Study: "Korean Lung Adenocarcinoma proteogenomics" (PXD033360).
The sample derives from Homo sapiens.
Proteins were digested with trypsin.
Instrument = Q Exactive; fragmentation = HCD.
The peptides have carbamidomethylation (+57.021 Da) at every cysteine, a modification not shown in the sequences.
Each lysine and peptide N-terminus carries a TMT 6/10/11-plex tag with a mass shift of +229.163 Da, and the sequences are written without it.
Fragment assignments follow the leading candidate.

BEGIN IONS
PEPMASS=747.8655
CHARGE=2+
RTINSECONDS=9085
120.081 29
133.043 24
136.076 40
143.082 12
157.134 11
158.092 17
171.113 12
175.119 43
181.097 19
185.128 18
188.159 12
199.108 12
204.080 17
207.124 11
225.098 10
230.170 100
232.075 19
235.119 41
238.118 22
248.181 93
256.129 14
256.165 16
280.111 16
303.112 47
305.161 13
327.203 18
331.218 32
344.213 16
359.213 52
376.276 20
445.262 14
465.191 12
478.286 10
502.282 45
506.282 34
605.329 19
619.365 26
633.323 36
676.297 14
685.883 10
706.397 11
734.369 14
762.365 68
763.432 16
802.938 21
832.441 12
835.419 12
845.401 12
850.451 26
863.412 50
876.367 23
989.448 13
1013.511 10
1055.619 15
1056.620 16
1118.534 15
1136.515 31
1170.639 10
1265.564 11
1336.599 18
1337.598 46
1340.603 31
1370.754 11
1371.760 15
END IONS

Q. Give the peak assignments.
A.
175.12  y1 +R
876.37  y7
989.45  y8 +L
1136.52  y9 +F
359.21  b1 +E
506.28  b2 +F
619.37  b3 +L
706.40  b4 +S
850.45  b6 +GS
1013.51  b7 +Y
158.09  y1-NH3
305.16  y2-NH3
465.19  y3-NH3
832.44  b6-H2O
331.22  a1
478.29  a2
120.08  imm. F
133.04  imm. C(cam)
136.08  imm. Y
230.17  intact tag

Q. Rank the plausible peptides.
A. EFLSGSYCFR
Match probability: 99%
Other candidates: none close

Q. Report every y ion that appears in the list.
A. y1, y7, y8 and y9.

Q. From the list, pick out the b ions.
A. b1, b2, b3, b4, b6 and b7.